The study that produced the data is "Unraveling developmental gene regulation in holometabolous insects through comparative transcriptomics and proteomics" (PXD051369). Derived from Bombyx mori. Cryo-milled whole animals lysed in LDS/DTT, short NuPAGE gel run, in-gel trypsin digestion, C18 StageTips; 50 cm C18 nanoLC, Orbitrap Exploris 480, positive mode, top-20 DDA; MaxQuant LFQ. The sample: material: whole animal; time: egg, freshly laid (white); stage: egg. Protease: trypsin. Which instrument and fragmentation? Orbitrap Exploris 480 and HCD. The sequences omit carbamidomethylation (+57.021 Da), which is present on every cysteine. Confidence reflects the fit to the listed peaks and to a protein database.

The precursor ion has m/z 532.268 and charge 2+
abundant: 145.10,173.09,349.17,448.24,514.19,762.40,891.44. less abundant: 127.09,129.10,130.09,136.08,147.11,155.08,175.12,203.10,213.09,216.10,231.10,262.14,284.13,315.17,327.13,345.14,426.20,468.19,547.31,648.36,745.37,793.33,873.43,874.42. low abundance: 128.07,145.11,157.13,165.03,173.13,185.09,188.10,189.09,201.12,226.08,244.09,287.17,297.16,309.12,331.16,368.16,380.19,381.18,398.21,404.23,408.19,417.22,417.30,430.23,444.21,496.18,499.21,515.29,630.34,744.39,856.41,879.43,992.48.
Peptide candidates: {"ATENTVVSDK": "99%"}
Modified residues: none
Elemental formula: C43H74N12O19
Theoretical neutral mass: 1062.5193 Da
Protein match: Proteasome subunit beta (733124, Q1HPQ9)
Order taken from the database: none
Fragment annotation: a2 = 145.10, y4 = 448.24, y3 = 349.17, y7 = 762.40, y8 = 891.44, b2 = 173.09, b2-H2O = 155.08, y1-H2O = 129.10, y1 = 147.11, y6 = 648.36, y5 = 547.31, int(TE-CO) = 203.10, y2 = 262.14, b3-H2O = 284.13, int(TE) = 231.10, y7-NH3 = 745.37, y8-NH3 = 874.42, y8-H2O = 873.43, y1-NH3 = 130.09, int(TEN-H2O) = 327.13, int(NT) = 216.10, int(TE-H2O) = 213.09, int(TEN) = 345.14, int(NTV) = 315.17, int(ENTV) = 444.21, int(TV) = 201.12, int(EN) = 244.09, y9 = 992.48, y7-H2O = 744.39, int(TV-CO) = 173.13, int(EN-H2O) = 226.08, int(NTV-H2O) = 297.16, y3-H2O = 331.16, y4-H2O = 430.23, y6-H2O = 630.34, b5-H2O = 499.21, int(NT-CO) = 188.10